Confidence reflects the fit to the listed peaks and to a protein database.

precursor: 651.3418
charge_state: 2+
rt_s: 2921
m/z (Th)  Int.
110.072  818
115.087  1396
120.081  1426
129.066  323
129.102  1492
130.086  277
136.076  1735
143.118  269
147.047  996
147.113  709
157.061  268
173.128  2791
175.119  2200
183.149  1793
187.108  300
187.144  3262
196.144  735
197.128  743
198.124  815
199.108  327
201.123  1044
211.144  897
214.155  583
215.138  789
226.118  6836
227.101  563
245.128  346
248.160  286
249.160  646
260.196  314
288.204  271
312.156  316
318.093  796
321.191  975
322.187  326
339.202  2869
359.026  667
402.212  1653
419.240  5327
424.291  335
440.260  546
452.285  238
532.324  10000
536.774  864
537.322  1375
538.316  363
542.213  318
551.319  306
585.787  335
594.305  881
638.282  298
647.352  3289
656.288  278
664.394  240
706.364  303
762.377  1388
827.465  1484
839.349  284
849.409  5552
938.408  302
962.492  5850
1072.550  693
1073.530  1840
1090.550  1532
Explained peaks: 175.12 = y1+ +R | 322.19 = y2+ +F | 419.24 = y3+ +P | 532.32 = y4+ +I | 647.35 = y5+ +D | 762.38 = y6+ +D | 849.41 = y7+ +S | 962.49 = y8+ +L | 1090.55 = y9+ +Q | 594.31 = y10++ +P | 211.14 = b2+ +LP | 339.20 = b3+ +Q | 452.29 = b4+ +L | 402.21 = y3-NH3+ | 1072.55 = y9-H2O+ | 1073.53 = y9-NH3+ | 536.77 = y9-H2O++ | 585.79 = y10-NH3++ | 321.19 = b3-H2O+ | 183.15 = a2+ | 424.29 = a4+ | 173.13 = int LS-CO | 198.12 = int PQ-CO | 201.12 = int LS | 226.12 = int PQ | 245.13 = int PF | 318.09 = int SDD | 656.29 = int PQLSDD | 120.08 = Imm-F
Best match: LPQLSDDIPFR via the M+1 peak
Estimated confidence: 90%
Modified residues: none
Share of listed intensity explained: 73%
Cleavages seen: 10 of 10
Taxon: Homo sapiens
Neutral mass: 1300.669 Da (M+1 peak)
Stretches of unproven order: none

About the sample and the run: Sample species: Homo sapiens. Fragmentation used: HCD.